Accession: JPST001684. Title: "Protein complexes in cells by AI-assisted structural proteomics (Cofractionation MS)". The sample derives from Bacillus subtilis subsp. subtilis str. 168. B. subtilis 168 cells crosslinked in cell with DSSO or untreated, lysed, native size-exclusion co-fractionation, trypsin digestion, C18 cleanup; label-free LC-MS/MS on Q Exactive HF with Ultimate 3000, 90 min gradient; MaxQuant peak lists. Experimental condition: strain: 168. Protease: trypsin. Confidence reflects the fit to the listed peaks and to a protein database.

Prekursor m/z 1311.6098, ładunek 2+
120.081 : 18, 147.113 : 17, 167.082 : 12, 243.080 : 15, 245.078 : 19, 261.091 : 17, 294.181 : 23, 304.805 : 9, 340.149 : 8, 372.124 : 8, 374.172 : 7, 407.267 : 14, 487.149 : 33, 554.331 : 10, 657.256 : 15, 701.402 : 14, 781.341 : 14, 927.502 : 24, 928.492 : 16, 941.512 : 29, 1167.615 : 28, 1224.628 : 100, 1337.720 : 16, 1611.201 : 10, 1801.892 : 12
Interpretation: EMEDLGFSDFNLGPEPE(me)FFLFK [0.20]; else EMEDLGFSDFNLGPE(me)PEFFLFK [0.15]
Same sequence; the site is what is uncertain.
Interpreted peaks (best match): 147.11 y1 +K | 294.18 y2 +F | 407.27 y3 +L | 554.33 y4 +F | 701.40 y5 +F | 941.51 y7 +PE(me) | 1167.62 y9 +PE | 1224.63 y10 +G | 1337.72 y11 +L | 261.09 b2 +EM | 243.08 b2-18 | 372.12 b3-18 | 487.15 b4-18 | 657.26 b6-18 | 245.08 int ED | 120.08 F immonium